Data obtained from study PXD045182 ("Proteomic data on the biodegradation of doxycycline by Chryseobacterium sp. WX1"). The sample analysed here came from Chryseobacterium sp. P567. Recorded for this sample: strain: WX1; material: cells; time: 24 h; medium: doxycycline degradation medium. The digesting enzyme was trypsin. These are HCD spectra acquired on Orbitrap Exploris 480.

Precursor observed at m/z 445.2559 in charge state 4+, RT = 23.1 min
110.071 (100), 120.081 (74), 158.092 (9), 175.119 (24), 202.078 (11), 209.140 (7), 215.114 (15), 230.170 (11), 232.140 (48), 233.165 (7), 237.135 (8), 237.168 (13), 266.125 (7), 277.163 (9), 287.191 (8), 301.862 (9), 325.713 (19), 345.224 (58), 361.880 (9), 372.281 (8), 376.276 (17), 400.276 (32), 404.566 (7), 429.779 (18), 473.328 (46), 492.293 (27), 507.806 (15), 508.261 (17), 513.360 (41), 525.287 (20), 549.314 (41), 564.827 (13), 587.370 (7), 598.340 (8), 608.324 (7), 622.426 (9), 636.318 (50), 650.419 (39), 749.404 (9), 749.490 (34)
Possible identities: {"(tmt)-GLLHVHQNTGFIGR": "99%"}
Mods: a TMT 6/10/11-plex tag on the N-terminus
Formula: C77[13C]4H129N24[15N]O20
Monoisotopic mass: 1776.9950 Da
Bonds covered: 12 of 13
Order taken from the database: H6-Q7
Peak annotations:
110.071 imm. H
120.081 imm. F
345.224 y3
232.140 y2
549.314 y5
513.360 b3
650.419 b4
749.490 b5
400.276 b2
492.293 y4
175.119 y1
325.713 b4^2+
215.114 y2-17
507.806 b7^2+
564.827 b8^2+
230.170 intact tag
158.092 y1-17
622.426 a4
287.191 b1
237.135 internal HV
372.281 a2
266.125 internal HQ
209.140 internal HV-28